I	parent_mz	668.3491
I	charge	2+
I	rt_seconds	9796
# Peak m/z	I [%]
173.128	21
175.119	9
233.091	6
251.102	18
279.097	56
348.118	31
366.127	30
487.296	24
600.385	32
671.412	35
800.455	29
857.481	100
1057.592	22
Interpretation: YDSLGQ[Deamidated]AIAQLR
Chance of being right: 98%
Modifications: deamidation on Q6; Elemental formula: C58H94N16O20; Monoisotopic mass: 1334.6830 Da; Precursor error: +0.5 ppm; Share of listed intensity explained: 93%; Bonds covered: 8 of 11; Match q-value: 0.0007; Neutral mass: 1334.684 Da
Matched peaks: 175.119 = y1, 251.102 = a2, 279.097 = b2, 348.118 = b3-H2O, 366.127 = b3, 487.296 = y4, 600.385 = y5, 671.412 = y6, 800.455 = y7, 857.481 = y8, 1057.592 = y10

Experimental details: Protease: trypsin. Analysis was carried out on Q Exactive HF.